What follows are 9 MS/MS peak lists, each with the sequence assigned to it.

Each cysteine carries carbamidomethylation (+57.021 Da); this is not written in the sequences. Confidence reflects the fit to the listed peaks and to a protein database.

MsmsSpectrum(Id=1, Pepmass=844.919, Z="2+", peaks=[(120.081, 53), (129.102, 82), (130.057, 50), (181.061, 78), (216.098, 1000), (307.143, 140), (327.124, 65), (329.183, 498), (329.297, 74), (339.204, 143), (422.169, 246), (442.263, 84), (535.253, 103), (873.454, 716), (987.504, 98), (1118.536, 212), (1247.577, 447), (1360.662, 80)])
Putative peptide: SQLLEMNPLQIDCK - 99%
Fragment annotation:
- 307.143: y2
- 422.169: y3
- 535.253: y4
- 873.454: y7
- 987.504: y8
- 1118.536: y9
- 1247.577: y10
- 1360.662: y11
- 216.098: b2
- 329.183: b3
- 442.263: b4
- 129.102: y1-H2O
- 339.204: int. PLQ

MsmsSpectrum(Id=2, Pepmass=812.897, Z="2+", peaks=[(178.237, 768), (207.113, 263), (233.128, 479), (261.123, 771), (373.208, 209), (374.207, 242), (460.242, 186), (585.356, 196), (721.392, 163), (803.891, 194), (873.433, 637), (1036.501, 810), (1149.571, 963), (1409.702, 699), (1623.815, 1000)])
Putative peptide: NTPYIYGEVQSPEK - 90%
Fragment annotation:
- 373.208: y3
- 460.242: y4
- 873.433: y8
- 1036.501: y9
- 1149.571: y10
- 1409.702: y12
- 803.891: parent-H2O++
- 233.128: int. PY-CO
- 261.123: int. PY
- 374.207: int. PYI

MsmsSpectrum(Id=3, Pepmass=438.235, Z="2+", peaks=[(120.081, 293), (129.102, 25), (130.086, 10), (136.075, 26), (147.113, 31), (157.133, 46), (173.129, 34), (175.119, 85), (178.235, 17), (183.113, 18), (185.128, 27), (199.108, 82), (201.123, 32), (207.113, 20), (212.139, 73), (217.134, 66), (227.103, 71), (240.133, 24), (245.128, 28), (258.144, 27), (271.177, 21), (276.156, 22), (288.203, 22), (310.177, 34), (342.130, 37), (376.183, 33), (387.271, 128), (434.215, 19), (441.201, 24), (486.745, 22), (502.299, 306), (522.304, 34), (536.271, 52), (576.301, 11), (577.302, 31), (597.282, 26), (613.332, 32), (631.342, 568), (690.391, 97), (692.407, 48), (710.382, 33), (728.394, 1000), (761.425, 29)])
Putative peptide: FPEDVIR - 99%
Fragment annotation:
- 175.119: y1
- 288.203: y2
- 387.271: y3
- 502.299: y4
- 631.342: y5
- 728.394: y6
- 245.128: b2
- 271.177: y2-NH3
- 613.332: y5-H2O
- 710.382: y6-H2O
- 217.134: a2
- 199.108: int. PE-CO
- 227.103: int. PE
- 342.130: int. PED
- 441.201: int. PEDV
- 120.081: F immonium

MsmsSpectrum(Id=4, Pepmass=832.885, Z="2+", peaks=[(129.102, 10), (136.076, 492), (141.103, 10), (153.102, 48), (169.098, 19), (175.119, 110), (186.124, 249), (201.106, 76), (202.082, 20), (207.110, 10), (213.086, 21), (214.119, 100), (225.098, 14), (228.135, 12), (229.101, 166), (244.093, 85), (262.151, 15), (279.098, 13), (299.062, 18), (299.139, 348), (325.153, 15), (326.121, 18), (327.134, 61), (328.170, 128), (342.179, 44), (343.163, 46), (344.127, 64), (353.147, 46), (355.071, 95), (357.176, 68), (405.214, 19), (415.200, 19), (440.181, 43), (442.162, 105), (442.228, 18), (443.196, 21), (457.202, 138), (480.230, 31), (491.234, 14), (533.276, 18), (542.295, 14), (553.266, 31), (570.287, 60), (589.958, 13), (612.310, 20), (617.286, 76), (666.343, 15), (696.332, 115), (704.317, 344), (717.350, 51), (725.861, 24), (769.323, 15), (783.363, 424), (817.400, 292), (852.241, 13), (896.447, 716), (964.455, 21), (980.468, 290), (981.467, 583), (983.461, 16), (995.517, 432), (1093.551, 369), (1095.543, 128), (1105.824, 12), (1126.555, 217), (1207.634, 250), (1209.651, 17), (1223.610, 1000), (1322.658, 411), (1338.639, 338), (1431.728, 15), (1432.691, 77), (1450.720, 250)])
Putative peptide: YYDPMVLSYQTER - 99%
Fragment annotation:
- 175.119: y1
- 405.214: y3
- 696.332: y5
- 783.363: y6
- 896.447: y7
- 995.517: y8
- 1126.555: y9
- 1223.610: y10
- 612.310: y10++
- 1338.639: y11
- 327.134: b2
- 442.162: b3
- 769.323: b6
- 299.139: a2
- 201.106: int. PM-CO
- 213.086: int. DP
- 229.101: int. PM
- 279.098: int. YD
- 328.170: int. PMV
- 344.127: int. DPM
- 443.196: int. DPMV
- 136.076: Y immonium

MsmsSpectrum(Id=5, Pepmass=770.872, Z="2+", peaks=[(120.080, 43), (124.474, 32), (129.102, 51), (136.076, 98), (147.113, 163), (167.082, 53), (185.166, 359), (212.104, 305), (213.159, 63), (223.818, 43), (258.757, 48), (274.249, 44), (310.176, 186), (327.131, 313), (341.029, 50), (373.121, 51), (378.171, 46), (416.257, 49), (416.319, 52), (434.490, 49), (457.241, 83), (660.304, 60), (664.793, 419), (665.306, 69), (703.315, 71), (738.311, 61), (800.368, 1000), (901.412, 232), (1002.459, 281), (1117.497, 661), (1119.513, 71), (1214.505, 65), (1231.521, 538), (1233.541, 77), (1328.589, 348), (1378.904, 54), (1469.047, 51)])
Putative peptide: LVPNDTTPDMFYK - 99%
Fragment annotation:
- 147.113: y1
- 310.176: y2
- 457.241: y3
- 703.315: y5
- 800.368: y6
- 901.412: y7
- 1002.459: y8
- 1117.497: y9
- 1231.521: y10
- 1328.589: y11
- 664.793: y11++
- 213.159: b2
- 129.102: y1-H2O
- 1214.505: y10-NH3
- 185.166: a2
- 212.104: int. PN
- 327.131: int. PND
- 120.080: F immonium
- 136.076: Y immonium

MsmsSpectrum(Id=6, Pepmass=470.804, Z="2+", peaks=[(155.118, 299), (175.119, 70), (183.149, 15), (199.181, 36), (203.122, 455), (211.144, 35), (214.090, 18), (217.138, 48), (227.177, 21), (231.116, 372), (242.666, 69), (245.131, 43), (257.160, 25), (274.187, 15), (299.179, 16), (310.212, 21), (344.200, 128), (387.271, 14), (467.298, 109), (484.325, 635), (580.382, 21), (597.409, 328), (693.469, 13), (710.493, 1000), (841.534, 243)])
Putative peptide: VMLLPLVR - 99%
Fragment annotation:
- 175.119: y1
- 274.187: y2
- 387.271: y3
- 484.325: y4
- 242.666: y4++
- 597.409: y5
- 710.493: y6
- 841.534: y7
- 231.116: b2
- 344.200: b3
- 257.160: y2-NH3
- 467.298: y4-NH3
- 580.382: y5-NH3
- 693.469: y6-NH3
- 203.122: a2
- 183.149: int. LP-CO
- 199.181: int. LL-CO
- 211.144: int. LP
- 217.138: int. ML-CO
- 227.177: int. LL
- 245.131: int. ML
- 310.212: int. PLV

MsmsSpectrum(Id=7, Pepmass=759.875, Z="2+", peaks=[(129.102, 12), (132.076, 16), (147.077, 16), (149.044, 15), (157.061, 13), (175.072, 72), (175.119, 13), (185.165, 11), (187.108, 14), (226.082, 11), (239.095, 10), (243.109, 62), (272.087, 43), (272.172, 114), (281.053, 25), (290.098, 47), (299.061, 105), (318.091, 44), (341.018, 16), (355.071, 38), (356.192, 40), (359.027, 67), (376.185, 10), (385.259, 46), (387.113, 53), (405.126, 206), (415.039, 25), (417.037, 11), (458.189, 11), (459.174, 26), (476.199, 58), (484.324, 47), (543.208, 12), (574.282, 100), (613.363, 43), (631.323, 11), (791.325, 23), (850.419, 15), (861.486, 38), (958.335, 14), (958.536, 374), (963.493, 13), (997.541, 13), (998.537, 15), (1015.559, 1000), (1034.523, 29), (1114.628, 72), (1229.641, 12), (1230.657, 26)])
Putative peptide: SSDDVGPTFEVIPR - 99%
Fragment annotation:
- 175.119: y1
- 272.172: y2
- 385.259: y3
- 484.324: y4
- 613.363: y5
- 861.486: y7
- 958.536: y8
- 1015.559: y9
- 1114.628: y10
- 1229.641: y11
- 175.072: b2
- 290.098: b3
- 405.126: b4
- 997.541: y9-H2O
- 998.537: y9-NH3
- 157.061: b2-H2O
- 272.087: b3-H2O
- 387.113: b4-H2O
- 543.208: b6-H2O
- 147.077: a2
- 318.091: int. SDD
- 376.185: int. FEV

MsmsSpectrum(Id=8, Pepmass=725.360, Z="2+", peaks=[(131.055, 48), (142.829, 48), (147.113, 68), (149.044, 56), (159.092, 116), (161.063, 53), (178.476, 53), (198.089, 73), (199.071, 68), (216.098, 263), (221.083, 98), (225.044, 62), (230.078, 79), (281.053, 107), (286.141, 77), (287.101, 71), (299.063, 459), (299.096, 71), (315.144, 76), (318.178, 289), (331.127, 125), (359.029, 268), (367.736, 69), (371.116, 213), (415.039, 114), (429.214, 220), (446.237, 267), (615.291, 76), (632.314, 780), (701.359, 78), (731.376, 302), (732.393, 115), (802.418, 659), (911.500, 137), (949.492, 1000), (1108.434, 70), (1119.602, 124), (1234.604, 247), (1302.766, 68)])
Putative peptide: TNDGLFAVWQGNK - 99%
Fragment annotation:
- 147.113: y1
- 318.178: y3
- 446.237: y4
- 632.314: y5
- 731.376: y6
- 802.418: y7
- 949.492: y8
- 1119.602: y10
- 1234.604: y11
- 216.098: b2
- 331.127: b3
- 429.214: y4-NH3
- 615.291: y5-NH3
- 198.089: b2-H2O
- 199.071: b2-NH3
- 371.116: b4-NH3
- 230.078: int. ND
- 286.141: int. DGL
- 287.101: int. NDG
- 315.144: int. WQ
- 159.092: W immonium

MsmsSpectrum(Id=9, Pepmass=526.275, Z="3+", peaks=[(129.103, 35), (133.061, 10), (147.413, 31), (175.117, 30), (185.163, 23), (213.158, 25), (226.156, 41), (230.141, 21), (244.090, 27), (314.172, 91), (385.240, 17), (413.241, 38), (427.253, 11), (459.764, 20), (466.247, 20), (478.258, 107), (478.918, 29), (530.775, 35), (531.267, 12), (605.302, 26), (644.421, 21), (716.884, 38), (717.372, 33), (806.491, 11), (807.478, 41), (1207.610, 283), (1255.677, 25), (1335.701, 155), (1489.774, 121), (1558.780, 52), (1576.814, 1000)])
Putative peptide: SGPKFELTEEQRR - 99%
Fragment annotation:
- 175.117: y1
- 230.141: y3++
- 717.372: y5
- 466.247: y7++
- 530.775: y8++
- 1207.610: y9
- 1335.701: y10
- 716.884: y11++
- 478.258: y11+++
- 1489.774: y12
- 1576.814: parent

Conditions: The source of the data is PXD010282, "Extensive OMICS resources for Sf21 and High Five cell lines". The study's record names Spodoptera frugiperda and Trichoplusia ni. Enzyme: trypsin. The peak lists were processed by MaxQuant, which moves fragments of known charge to their 1+ m/z.